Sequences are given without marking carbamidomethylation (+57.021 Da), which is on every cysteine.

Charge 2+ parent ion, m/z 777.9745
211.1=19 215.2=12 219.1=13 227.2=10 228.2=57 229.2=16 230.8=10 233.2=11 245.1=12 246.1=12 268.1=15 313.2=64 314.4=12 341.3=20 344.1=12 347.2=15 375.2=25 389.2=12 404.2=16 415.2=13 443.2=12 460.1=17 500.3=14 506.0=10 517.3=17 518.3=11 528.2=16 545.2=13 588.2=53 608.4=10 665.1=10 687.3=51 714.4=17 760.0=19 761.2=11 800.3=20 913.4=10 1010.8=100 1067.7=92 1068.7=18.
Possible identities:
1) IGGIFGPLLVGTLAAR (confidence 99%)
Mods: none
Theoretical neutral mass: 1553.9293 Da
Error: +3.3 ppm
Share of listed intensity explained: 58%
Bond coverage: 8 of 15
Source protein: Putative niacin/nicotinamide transporter NiaP (niaP, O34691)
Location: 350-365
Taxon: Bacillus subtilis
Observed mass: 1553.934 Da
Order not fixed by the main ion series: I1-G3, G11-R16
Peaks accounted for: y10 at 1010.8; y11 at 1067.7; a4 at 313.2; b3 at 228.2; y6 at 588.2; y7 at 687.3; b4 at 341.3; y8 at 800.3; y11 isotope at 1068.7; a6 at 517.3; b6 at 545.2; y9 at 913.4; y10 2+ at 506.0

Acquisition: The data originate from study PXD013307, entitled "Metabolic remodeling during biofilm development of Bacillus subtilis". Taxon: Bacillus subtilis subsp. subtilis NCIB 3610 = ATCC 6051 = DSM 10. Sample conditions: strain: NCIB 3610; material: pellicle biofilm cells; time: 28 h. The peptides result from digestion with trypsin. How were the ions fragmented? By HCD. Expect fragment mass errors of up to 0.5 m/z.